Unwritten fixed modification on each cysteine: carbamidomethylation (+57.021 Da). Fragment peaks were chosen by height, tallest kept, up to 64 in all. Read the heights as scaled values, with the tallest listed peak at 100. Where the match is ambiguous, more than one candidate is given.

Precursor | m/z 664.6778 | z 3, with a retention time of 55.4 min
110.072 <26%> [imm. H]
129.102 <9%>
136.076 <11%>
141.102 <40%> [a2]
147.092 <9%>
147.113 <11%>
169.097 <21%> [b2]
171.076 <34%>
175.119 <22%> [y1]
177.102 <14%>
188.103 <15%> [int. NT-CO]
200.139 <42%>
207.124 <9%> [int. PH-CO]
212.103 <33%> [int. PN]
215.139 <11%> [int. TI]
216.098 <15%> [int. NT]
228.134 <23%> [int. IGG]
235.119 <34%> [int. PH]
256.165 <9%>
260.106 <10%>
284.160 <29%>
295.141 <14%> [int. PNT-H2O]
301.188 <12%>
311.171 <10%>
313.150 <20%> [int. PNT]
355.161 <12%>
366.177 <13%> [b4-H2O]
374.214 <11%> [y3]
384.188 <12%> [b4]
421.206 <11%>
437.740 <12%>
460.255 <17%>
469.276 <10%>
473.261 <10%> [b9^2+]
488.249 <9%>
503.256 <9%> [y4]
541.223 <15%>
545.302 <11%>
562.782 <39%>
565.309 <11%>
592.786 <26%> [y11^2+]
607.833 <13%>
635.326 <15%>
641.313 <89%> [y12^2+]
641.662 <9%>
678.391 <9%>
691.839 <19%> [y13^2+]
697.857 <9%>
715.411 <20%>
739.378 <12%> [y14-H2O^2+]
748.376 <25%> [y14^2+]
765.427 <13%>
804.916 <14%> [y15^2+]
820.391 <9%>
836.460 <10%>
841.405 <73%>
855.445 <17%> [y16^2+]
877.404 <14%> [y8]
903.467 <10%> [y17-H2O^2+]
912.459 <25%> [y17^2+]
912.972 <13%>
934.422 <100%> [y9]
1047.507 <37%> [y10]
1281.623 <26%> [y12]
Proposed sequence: APNTILTPHIGGSTEEAQR (99%)
Chemical formula: C84H138N26O30; Theoretical neutral mass: 1991.0072 Da; Mass error: +2.2 ppm; Explained intensity: 58%; Bond coverage: 13 of 18; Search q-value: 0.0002; Protein: phosphoglycerate dehydrogenase (A0A0F7SJS4); Protein's organism: Phaffia rhodozyma; Observed mass: 1991.012 Da

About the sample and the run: Organism of origin: Phaffia rhodozyma. Conditions of this sample: strain: CBS 6938; genotype: wild type; material: cells; time: 12 h culture; extract: K-ε-GG ubiquitin remnant peptide enrichment. Cleavage enzyme: trypsin. Acquisition details: instrument Q Exactive HF-X, fragmentation HCD.